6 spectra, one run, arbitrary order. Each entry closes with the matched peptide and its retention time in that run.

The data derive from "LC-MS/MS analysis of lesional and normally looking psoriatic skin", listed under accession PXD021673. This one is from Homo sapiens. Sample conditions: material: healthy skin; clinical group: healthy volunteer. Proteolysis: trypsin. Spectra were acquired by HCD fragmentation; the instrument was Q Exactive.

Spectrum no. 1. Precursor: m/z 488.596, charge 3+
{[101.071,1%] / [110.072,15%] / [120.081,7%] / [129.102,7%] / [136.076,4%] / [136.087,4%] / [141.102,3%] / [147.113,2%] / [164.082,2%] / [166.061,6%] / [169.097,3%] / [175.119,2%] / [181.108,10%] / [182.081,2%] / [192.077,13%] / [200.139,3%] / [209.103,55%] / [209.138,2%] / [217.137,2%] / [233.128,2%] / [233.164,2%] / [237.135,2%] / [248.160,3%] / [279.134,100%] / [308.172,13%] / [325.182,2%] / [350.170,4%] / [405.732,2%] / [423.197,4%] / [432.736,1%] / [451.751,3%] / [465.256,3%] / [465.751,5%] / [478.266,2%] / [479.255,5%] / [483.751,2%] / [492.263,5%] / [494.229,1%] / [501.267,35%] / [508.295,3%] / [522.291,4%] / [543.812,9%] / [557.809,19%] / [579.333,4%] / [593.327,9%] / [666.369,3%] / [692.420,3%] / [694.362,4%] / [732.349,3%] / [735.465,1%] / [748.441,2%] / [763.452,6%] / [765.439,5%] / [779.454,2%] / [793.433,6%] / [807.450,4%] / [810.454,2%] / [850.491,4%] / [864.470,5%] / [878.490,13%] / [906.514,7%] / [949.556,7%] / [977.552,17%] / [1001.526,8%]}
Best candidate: AHVDALRTHLAPY
Estimated probability: 0.99
Peak assignments:
{[101.071,1%] ? / [110.072,15%] immonium H / [120.081,7%] ? / [129.102,7%] ? / [136.076,4%] immonium Y / [136.087,4%] ? / [141.102,3%] int AP-CO / [147.113,2%] ? / [164.082,2%] ? / [166.061,6%] ? / [169.097,3%] int AP / [175.119,2%] ? / [181.108,10%] a2 / [182.081,2%] y1 / [192.077,13%] ? / [200.139,3%] ? / [209.103,55%] b2 / [209.138,2%] int HV-CO / [217.137,2%] ? / [233.128,2%] ? / [233.164,2%] ? / [237.135,2%] int HV / [248.160,3%] ? / [279.134,100%] y2 / [308.172,13%] b3 / [325.182,2%] ? / [350.170,4%] y3 / [405.732,2%] ? / [423.197,4%] b4 / [432.736,1%] b8++ / [451.751,3%] ? / [465.256,3%] ? / [465.751,5%] ? / [478.266,2%] ? / [479.255,5%] ? / [483.751,2%] ? / [492.263,5%] b9-H2O++ / [494.229,1%] ? / [501.267,35%] b9++ / [508.295,3%] int LRTH / [522.291,4%] ? / [543.812,9%] ? / [557.809,19%] b10++ / [579.333,4%] ? / [593.327,9%] b11++ / [666.369,3%] ? / [692.420,3%] ? / [694.362,4%] ? / [732.349,3%] ? / [735.465,1%] ? / [748.441,2%] ? / [763.452,6%] ? / [765.439,5%] ? / [779.454,2%] ? / [793.433,6%] ? / [807.450,4%] ? / [810.454,2%] ? / [850.491,4%] ? / [864.470,5%] b8 / [878.490,13%] ? / [906.514,7%] ? / [949.556,7%] ? / [977.552,17%] ? / [1001.526,8%] b9}
Eluted at 41.6 min

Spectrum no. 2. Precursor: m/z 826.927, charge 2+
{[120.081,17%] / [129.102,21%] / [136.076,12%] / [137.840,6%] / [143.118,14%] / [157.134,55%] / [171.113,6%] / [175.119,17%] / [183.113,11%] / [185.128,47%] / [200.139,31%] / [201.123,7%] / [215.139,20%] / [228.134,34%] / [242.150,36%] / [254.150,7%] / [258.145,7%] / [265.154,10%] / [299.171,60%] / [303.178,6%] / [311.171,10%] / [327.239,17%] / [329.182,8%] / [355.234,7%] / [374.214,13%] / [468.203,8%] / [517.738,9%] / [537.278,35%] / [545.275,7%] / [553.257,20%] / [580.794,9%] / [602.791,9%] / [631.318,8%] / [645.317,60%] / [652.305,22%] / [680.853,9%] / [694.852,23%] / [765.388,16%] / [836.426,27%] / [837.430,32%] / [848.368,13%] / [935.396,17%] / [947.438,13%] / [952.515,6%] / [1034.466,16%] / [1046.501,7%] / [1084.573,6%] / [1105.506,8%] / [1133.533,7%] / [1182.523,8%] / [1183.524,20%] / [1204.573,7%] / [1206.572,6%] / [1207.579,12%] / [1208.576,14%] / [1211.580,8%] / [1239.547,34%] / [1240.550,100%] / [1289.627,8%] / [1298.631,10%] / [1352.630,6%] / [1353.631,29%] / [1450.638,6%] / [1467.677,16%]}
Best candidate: ALGISPFHEHAEVVF
Estimated probability: 0.99
Peak assignments:
{[120.081,17%] immonium F / [129.102,21%] ? / [136.076,12%] ? / [137.840,6%] ? / [143.118,14%] ? / [157.134,55%] a2 / [171.113,6%] ? / [175.119,17%] ? / [183.113,11%] ? / [185.128,47%] b2 / [200.139,31%] ? / [201.123,7%] ? / [215.139,20%] ? / [228.134,34%] ? / [242.150,36%] b3 / [254.150,7%] ? / [258.145,7%] int GIS / [265.154,10%] y2 / [299.171,60%] ? / [303.178,6%] ? / [311.171,10%] ? / [327.239,17%] a4 / [329.182,8%] ? / [355.234,7%] b4 / [374.214,13%] ? / [468.203,8%] ? / [517.738,9%] ? / [537.278,35%] ? / [545.275,7%] b10++ / [553.257,20%] ? / [580.794,9%] b11++ / [602.791,9%] ? / [631.318,8%] ? / [645.317,60%] b12++ / [652.305,22%] ? / [680.853,9%] ? / [694.852,23%] b13++ / [765.388,16%] ? / [836.426,27%] ? / [837.430,32%] ? / [848.368,13%] ? / [935.396,17%] ? / [947.438,13%] ? / [952.515,6%] ? / [1034.466,16%] ? / [1046.501,7%] ? / [1084.573,6%] ? / [1105.506,8%] ? / [1133.533,7%] ? / [1182.523,8%] ? / [1183.524,20%] ? / [1204.573,7%] ? / [1206.572,6%] ? / [1207.579,12%] ? / [1208.576,14%] ? / [1211.580,8%] y10 / [1239.547,34%] ? / [1240.550,100%] ? / [1289.627,8%] b12 / [1298.631,10%] ? / [1352.630,6%] ? / [1353.631,29%] ? / [1450.638,6%] ? / [1467.677,16%] ?}
Eluted at 61.1 min

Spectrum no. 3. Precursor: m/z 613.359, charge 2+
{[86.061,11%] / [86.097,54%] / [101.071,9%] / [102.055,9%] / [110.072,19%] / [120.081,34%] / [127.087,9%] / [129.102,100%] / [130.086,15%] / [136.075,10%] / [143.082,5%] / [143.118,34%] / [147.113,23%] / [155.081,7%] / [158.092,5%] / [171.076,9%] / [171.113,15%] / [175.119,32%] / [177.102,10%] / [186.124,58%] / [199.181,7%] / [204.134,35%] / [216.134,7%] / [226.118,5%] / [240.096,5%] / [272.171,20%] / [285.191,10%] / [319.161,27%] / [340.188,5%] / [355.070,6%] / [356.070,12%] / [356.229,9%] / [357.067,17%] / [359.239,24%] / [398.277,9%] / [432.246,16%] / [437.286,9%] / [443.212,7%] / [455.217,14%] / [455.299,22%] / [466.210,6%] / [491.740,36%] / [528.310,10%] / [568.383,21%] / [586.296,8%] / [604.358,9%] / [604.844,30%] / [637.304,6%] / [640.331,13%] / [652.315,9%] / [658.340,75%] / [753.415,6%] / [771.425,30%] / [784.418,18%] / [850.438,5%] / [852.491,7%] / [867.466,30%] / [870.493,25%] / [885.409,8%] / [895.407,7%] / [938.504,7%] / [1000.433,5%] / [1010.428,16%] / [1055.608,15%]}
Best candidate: AVGKVIPELN[+0.9840]GK
Estimated probability: 0.99
Peak assignments:
{[86.061,11%] ? / [86.097,54%] immonium L/I / [101.071,9%] ? / [102.055,9%] immonium E / [110.072,19%] ? / [120.081,34%] ? / [127.087,9%] ? / [129.102,100%] y1-H2O / [130.086,15%] y1-NH3 / [136.075,10%] ? / [143.082,5%] ? / [143.118,34%] a2 / [147.113,23%] y1 / [155.081,7%] ? / [158.092,5%] ? / [171.076,9%] ? / [171.113,15%] b2 / [175.119,32%] ? / [177.102,10%] ? / [186.124,58%] y2-H2O / [199.181,7%] ? / [204.134,35%] y2 / [216.134,7%] ? / [226.118,5%] ? / [240.096,5%] ? / [272.171,20%] ? / [285.191,10%] int VGK / [319.161,27%] y3 / [340.188,5%] int IPE / [355.070,6%] ? / [356.070,12%] ? / [356.229,9%] b4 / [357.067,17%] ? / [359.239,24%] ? / [398.277,9%] int GKVI / [432.246,16%] y4 / [437.286,9%] b5-H2O / [443.212,7%] ? / [455.217,14%] int PELN[+0.9840] / [455.299,22%] b5 / [466.210,6%] ? / [491.740,36%] ? / [528.310,10%] y10++ / [568.383,21%] b6 / [586.296,8%] ? / [604.358,9%] p-H2O++ / [604.844,30%] p-NH3++ / [637.304,6%] ? / [640.331,13%] y6-H2O / [652.315,9%] ? / [658.340,75%] y6 / [753.415,6%] y7-H2O / [771.425,30%] y7 / [784.418,18%] ? / [850.438,5%] ? / [852.491,7%] y8-H2O / [867.466,30%] ? / [870.493,25%] y8 / [885.409,8%] ? / [895.407,7%] ? / [938.504,7%] ? / [1000.433,5%] ? / [1010.428,16%] ? / [1055.608,15%] y10}
Eluted at 42.4 min

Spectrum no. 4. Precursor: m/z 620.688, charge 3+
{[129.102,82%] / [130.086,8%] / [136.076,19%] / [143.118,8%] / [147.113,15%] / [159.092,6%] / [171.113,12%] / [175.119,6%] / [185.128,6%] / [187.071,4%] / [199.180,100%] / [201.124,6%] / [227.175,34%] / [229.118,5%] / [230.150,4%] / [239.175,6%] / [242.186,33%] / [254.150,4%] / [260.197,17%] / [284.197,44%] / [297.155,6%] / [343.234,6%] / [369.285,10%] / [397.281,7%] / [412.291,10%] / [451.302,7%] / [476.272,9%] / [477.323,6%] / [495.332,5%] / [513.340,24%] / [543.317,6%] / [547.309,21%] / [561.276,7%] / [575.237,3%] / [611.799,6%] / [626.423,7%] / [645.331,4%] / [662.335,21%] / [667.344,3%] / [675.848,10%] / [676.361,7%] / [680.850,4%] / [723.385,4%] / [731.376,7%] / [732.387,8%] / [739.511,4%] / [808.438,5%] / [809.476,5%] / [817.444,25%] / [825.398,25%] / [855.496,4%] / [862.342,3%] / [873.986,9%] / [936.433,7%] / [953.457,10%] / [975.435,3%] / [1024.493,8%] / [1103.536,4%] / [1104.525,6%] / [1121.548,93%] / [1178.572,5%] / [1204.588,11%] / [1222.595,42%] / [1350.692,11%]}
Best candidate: ILGLLKTPAQYDASELK
Estimated probability: 0.99
Peak assignments:
{[129.102,82%] y1-H2O / [130.086,8%] y1-NH3 / [136.076,19%] immonium Y / [143.118,8%] int LG-CO / [147.113,15%] y1 / [159.092,6%] ? / [171.113,12%] int LG / [175.119,6%] ? / [185.128,6%] ? / [187.071,4%] int DA / [199.180,100%] a2 / [201.124,6%] ? / [227.175,34%] b2 / [229.118,5%] ? / [230.150,4%] int KT / [239.175,6%] ? / [242.186,33%] y2-H2O / [254.150,4%] ? / [260.197,17%] y2 / [284.197,44%] b3 / [297.155,6%] int PAQ / [343.234,6%] int LKT / [369.285,10%] a4 / [397.281,7%] b4 / [412.291,10%] int GLLK / [451.302,7%] ? / [476.272,9%] y4 / [477.323,6%] ? / [495.332,5%] ? / [513.340,24%] ? / [543.317,6%] ? / [547.309,21%] y5 / [561.276,7%] y10++ / [575.237,3%] ? / [611.799,6%] y11++ / [626.423,7%] ? / [645.331,4%] ? / [662.335,21%] y6 / [667.344,3%] ? / [675.848,10%] y12++ / [676.361,7%] ? / [680.850,4%] ? / [723.385,4%] y13-H2O++ / [731.376,7%] ? / [732.387,8%] y13++ / [739.511,4%] b7 / [808.438,5%] y15-H2O++ / [809.476,5%] ? / [817.444,25%] y15++ / [825.398,25%] y7 / [855.496,4%] ? / [862.342,3%] ? / [873.986,9%] y16++ / [936.433,7%] y8-NH3 / [953.457,10%] y8 / [975.435,3%] ? / [1024.493,8%] y9 / [1103.536,4%] y10-H2O / [1104.525,6%] y10-NH3 / [1121.548,93%] y10 / [1178.572,5%] ? / [1204.588,11%] y11-H2O / [1222.595,42%] y11 / [1350.692,11%] y12}
Eluted at 57.5 min

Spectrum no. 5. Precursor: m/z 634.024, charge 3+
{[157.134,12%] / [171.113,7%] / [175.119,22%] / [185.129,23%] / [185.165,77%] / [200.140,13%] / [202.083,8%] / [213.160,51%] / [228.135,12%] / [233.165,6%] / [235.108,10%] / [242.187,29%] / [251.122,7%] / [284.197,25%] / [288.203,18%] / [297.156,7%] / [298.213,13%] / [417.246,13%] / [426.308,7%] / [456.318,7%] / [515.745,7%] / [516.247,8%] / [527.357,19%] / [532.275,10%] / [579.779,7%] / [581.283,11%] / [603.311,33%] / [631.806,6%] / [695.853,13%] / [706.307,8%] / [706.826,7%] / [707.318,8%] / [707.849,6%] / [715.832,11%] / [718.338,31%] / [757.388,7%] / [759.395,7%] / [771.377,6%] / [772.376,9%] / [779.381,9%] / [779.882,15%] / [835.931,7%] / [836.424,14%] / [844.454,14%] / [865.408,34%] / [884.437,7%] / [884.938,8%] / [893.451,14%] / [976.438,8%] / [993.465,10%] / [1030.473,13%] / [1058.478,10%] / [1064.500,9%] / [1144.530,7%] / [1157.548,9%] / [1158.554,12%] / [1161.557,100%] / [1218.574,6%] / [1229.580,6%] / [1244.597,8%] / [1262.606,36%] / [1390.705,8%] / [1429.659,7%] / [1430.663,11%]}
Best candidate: VLALLKTPAQFDADELR
Estimated probability: 0.99
Peak assignments:
{[157.134,12%] int LA-CO / [171.113,7%] ? / [175.119,22%] y1 / [185.129,23%] int LA / [185.165,77%] a2 / [200.140,13%] ? / [202.083,8%] ? / [213.160,51%] b2 / [228.135,12%] ? / [233.165,6%] ? / [235.108,10%] ? / [242.187,29%] int LK / [251.122,7%] ? / [284.197,25%] b3 / [288.203,18%] y2 / [297.156,7%] int PAQ / [298.213,13%] int LAL / [417.246,13%] y3 / [426.308,7%] int ALLK / [456.318,7%] int LLKT / [515.745,7%] ? / [516.247,8%] ? / [527.357,19%] ? / [532.275,10%] y4 / [579.779,7%] ? / [581.283,11%] y10++ / [603.311,33%] y5 / [631.806,6%] y11++ / [695.853,13%] y12++ / [706.307,8%] ? / [706.826,7%] ? / [707.318,8%] ? / [707.849,6%] ? / [715.832,11%] ? / [718.338,31%] y6 / [757.388,7%] ? / [759.395,7%] ? / [771.377,6%] ? / [772.376,9%] ? / [779.381,9%] ? / [779.882,15%] ? / [835.931,7%] ? / [836.424,14%] ? / [844.454,14%] y15++ / [865.408,34%] y7 / [884.437,7%] ? / [884.938,8%] ? / [893.451,14%] ? / [976.438,8%] y8-NH3 / [993.465,10%] y8 / [1030.473,13%] ? / [1058.478,10%] ? / [1064.500,9%] y9 / [1144.530,7%] y10-NH3 / [1157.548,9%] ? / [1158.554,12%] ? / [1161.557,100%] y10 / [1218.574,6%] ? / [1229.580,6%] ? / [1244.597,8%] y11-H2O / [1262.606,36%] y11 / [1390.705,8%] y12 / [1429.659,7%] ? / [1430.663,11%] ?}
Eluted at 61.7 min

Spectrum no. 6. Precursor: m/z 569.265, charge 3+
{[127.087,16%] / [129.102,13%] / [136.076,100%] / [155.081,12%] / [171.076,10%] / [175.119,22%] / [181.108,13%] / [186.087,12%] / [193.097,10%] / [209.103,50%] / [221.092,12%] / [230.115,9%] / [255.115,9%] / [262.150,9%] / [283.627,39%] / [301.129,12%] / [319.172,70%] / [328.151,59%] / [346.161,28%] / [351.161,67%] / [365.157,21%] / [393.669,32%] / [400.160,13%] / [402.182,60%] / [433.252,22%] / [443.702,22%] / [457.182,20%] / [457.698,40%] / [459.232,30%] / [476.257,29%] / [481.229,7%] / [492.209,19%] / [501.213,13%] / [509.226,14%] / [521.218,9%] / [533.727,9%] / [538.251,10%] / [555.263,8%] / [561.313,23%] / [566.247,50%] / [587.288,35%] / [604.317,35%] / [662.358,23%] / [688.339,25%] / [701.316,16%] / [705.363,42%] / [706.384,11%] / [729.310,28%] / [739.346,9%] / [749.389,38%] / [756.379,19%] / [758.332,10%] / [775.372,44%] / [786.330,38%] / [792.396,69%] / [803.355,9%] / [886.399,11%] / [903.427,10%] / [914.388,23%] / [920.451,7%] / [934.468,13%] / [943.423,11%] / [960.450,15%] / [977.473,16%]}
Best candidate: HAHYGYGQSTQR[+0.9840]GSR
Estimated probability: 0.90
Peak assignments:
{[127.087,16%] ? / [129.102,13%] ? / [136.076,100%] immonium Y / [155.081,12%] ? / [171.076,10%] ? / [175.119,22%] y1 / [181.108,13%] a2 / [186.087,12%] int GQ / [193.097,10%] int YG-CO / [209.103,50%] b2 / [221.092,12%] int YG / [230.115,9%] int TQ / [255.115,9%] b4++ / [262.150,9%] y2 / [283.627,39%] b5++ / [301.129,12%] int HY / [319.172,70%] y3 / [328.151,59%] b3-H2O / [346.161,28%] b3 / [351.161,67%] ? / [365.157,21%] b6++ / [393.669,32%] b7++ / [400.160,13%] ? / [402.182,60%] ? / [433.252,22%] ? / [443.702,22%] ? / [457.182,20%] ? / [457.698,40%] b8++ / [459.232,30%] y4-NH3 / [476.257,29%] y4 / [481.229,7%] a4 / [492.209,19%] b9-H2O++ / [501.213,13%] b9++ / [509.226,14%] b4 / [521.218,9%] ? / [533.727,9%] ? / [538.251,10%] a5 / [555.263,8%] ? / [561.313,23%] ? / [566.247,50%] b5 / [587.288,35%] y5-NH3 / [604.317,35%] y5 / [662.358,23%] ? / [688.339,25%] y6-NH3 / [701.316,16%] a6 / [705.363,42%] y6 / [706.384,11%] ? / [729.310,28%] b6 / [739.346,9%] ? / [749.389,38%] ? / [756.379,19%] ? / [758.332,10%] a7 / [775.372,44%] y7-NH3 / [786.330,38%] b7 / [792.396,69%] y7 / [803.355,9%] ? / [886.399,11%] a8 / [903.427,10%] y8-NH3 / [914.388,23%] b8 / [920.451,7%] y8 / [934.468,13%] ? / [943.423,11%] ? / [960.450,15%] y9-NH3 / [977.473,16%] y9}
Eluted at 21.2 min